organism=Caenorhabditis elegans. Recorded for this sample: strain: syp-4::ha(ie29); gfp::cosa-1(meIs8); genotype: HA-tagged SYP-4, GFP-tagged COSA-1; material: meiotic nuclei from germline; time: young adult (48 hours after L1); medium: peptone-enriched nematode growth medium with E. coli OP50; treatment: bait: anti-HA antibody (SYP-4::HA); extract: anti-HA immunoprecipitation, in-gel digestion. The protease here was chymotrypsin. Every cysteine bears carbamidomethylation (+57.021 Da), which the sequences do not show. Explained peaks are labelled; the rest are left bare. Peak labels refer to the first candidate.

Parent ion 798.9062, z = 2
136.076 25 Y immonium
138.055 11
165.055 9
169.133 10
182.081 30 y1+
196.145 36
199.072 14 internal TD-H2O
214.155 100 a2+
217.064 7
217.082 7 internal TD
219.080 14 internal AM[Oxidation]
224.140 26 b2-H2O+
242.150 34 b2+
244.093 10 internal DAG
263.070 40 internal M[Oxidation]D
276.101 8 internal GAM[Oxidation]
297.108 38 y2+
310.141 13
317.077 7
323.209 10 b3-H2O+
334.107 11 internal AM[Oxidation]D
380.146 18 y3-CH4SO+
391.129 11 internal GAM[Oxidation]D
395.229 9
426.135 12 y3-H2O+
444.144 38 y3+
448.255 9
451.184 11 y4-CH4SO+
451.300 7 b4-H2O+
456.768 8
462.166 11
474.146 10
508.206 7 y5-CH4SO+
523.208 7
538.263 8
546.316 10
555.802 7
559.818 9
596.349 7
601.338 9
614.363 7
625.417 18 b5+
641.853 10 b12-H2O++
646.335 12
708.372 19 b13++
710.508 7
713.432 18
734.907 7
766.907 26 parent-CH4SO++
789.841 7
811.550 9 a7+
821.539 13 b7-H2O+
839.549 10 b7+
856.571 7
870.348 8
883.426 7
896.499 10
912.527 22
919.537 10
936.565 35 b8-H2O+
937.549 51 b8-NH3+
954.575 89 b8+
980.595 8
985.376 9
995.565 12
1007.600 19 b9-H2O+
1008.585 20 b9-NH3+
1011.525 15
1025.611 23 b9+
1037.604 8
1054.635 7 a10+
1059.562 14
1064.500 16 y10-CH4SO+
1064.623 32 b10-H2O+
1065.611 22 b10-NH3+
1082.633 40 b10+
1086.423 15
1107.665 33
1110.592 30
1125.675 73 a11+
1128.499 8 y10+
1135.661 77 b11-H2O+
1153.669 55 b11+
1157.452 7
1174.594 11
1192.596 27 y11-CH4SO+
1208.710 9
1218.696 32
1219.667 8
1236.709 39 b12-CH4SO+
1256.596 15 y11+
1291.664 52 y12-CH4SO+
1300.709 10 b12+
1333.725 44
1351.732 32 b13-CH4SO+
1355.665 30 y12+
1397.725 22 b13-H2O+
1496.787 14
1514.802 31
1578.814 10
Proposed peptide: QIVKRLTDAGAM[Oxidation]DY
Confidence: 99%
Alternatives: none found
Modified residues: oxidation on M12 | Precursor mass error: +0.1 ppm | Intensity explained: 69% | Backbone bonds with an ion: 11 of 13 | Taxon: Caenorhabditis elegans | Precursor neutral mass: 1595.798 Da | Cleavage: one end was not made by the enzyme